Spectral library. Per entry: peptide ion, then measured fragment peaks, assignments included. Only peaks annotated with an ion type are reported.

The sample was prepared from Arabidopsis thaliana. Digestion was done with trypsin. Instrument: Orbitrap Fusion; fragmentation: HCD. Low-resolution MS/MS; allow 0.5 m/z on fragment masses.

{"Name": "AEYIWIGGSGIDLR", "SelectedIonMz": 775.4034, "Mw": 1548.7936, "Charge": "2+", "mz": [201.09, 288.24, 364.19, 365.16, 449.27, 477.31, 660.45, 663.38, 717.50, 887.67, 888.64, 1073.74, 1074.76, 1186.84], "intensity": [46, 95, 100, 22, 16, 23, 11, 20, 20, 84, 59, 93, 75, 16], "annotation": ["b(2)", "y(2)", "b(3)", "b(3) M+1", "a(4)", "b(4)", "y(6)", "b(5)", "y(7)", "y(9)", "y(9) M+1", "y(10)", "y(10) M+1", "y(11)"]}
Assignment confidence: high, 99%

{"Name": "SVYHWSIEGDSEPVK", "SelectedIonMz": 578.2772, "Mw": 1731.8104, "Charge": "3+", "mz": [246.19, 343.33, 428.32, 472.42, 487.38, 559.45, 572.40, 631.57, 673.42, 674.44, 713.43, 731.52, 732.54, 742.50, 743.49, 760.49, 842.50, 843.67, 860.64, 861.54, 873.58], "intensity": [12, 98, 13, 15, 34, 51, 13, 12, 22, 41, 13, 100, 57, 41, 20, 76, 22, 12, 56, 39, 16], "annotation": ["y(2)", "y(3)", "b(7)-H2O++", "y(4)", "b(4) or y(9)++", "y(5)", "precursor-H2O+++", "b(11)++", "b(5)", "y(6)", "y(7)-H2O", "y(7)", "y(7) M+1", "b(6)-H2O", "b(6)-H2O M+1", "b(6)", "y(8)-H2O", "y(8)-H2O M+1", "y(8)", "y(8) M+1", "b(7)"]}
Assignment confidence: high, 99%

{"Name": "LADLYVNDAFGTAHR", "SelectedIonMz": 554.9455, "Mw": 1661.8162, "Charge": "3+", "mz": [300.25, 312.25, 383.22, 413.29, 484.42, 494.80, 541.40, 542.56, 544.25, 625.98, 688.45, 689.39, 740.08, 759.51, 874.66, 875.60, 971.58, 988.66, 989.62, 1087.71, 1088.73], "intensity": [66, 13, 18, 10, 19, 25, 81, 37, 23, 38, 85, 35, 15, 49, 39, 17, 13, 100, 53, 57, 24], "annotation": ["b(3)", "y(2)", "y(3)", "b(4)", "y(4)", "y(9)++", "y(5)", "y(5) M+1", "y(10)++", "y(11)++", "y(6)", "y(6) M+1", "y(13)++", "y(7)", "y(8)", "y(8) M+1", "y(9)-NH3", "y(9)", "y(9) M+1", "y(10)", "y(10) M+1"]}
Assignment confidence: high, 99%